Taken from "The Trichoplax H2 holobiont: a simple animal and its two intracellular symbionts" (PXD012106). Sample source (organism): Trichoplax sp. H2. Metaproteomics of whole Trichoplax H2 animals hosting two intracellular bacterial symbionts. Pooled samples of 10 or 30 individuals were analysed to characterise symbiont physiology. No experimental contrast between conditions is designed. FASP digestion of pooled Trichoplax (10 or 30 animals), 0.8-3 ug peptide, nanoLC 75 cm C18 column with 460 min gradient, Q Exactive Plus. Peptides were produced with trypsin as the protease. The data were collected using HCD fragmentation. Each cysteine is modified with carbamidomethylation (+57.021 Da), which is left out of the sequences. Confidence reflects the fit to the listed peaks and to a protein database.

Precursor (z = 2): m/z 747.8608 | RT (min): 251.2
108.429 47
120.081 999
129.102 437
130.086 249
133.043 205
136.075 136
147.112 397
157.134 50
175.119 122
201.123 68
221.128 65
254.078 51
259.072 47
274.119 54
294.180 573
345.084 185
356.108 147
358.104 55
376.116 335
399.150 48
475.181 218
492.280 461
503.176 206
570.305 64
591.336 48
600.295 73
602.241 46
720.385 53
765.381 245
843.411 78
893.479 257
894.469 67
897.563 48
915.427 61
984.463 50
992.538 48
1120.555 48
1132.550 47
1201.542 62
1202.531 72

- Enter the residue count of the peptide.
  Residue count: 12.

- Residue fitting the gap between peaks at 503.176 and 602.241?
  The separation is 99.065, consistent with valine (V) at residue mass 99.068.

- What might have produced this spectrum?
  - [-17.0265]-QEDFVKLENDFK, probability 0.99

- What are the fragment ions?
  120.081 [imm(F)], 129.102 [y_1-H2O], 130.086 [y_1-NH3], 147.112 [y_1], 294.180 [y_2], 356.108 [b_3], 475.181 [a_4], 503.176 [b_4], 570.305 [y_9²⁺], 602.241 [b_5], 765.381 [y_6], 843.411 [b_7], 893.479 [y_7], 992.538 [y_8], 1201.542 [b_10]

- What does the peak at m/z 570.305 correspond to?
  The annotation at m/z 570.305 is y_9²⁺, which stands for the last 9 residues (FVKLENDFK), charge 2+.